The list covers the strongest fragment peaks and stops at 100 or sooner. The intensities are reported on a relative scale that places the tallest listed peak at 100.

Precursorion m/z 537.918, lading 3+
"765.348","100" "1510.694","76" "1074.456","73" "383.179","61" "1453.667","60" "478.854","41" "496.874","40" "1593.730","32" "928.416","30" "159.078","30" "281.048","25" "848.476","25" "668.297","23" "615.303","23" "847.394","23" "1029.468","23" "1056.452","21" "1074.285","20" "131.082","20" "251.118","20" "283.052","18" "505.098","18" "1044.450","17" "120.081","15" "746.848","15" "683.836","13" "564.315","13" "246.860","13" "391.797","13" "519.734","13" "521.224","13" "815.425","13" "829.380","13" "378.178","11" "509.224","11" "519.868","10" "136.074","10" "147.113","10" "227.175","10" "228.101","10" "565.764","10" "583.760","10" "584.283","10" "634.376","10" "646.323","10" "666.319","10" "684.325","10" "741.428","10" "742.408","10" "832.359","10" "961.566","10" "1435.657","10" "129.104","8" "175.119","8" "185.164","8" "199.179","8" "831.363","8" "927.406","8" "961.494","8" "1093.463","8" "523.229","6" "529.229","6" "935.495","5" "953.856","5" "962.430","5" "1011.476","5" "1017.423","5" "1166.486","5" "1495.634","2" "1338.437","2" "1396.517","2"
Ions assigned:
- 765.348: y5
- 1510.694: y12
- 383.179: y5^2
- 1453.667: y11
- 928.416: y6
- 159.078: b2
- 668.297: y4
- 847.394: b8
- 1029.468: y7
- 131.082: a2
- 120.081: F immonium
- 746.848: y12-18^2
- 521.224: y3
- 829.380: b8-18
- 136.074: Y immonium
- 228.101: b3-18
- 583.760: y8^2
- 666.319: b7-18
- 684.325: b7
- 1435.657: y11-18
- 175.119: y1
Best hit: TGSVTHTYPFC[Carbamidomethyl]WR
Confidence: firm, 99%
Lower-ranked matches: none in contention
Modified residues: carbamidomethylation on C11
Elemental formula: C73H102N20O20S
Bonds covered: 9 of 12
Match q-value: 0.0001
Protein: isoleucine--tRNA ligase (CEY00_Acc00271, A0A2R6S0Q5)
Taxon: Actinidia chinensis
Order taken from the database: S3-T5, C11-W12

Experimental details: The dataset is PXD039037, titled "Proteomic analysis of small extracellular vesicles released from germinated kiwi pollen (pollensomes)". In terms of species, the sample is from Actinidia chinensis. The sample: material: extracellular vesicles from pollen; treatment: germinated pollen; medium: germination medium (10% sucrose, boric acid, calcium nitrate). The protease here was trypsin. The experiment used TripleTOF 6600 as its mass spectrometer.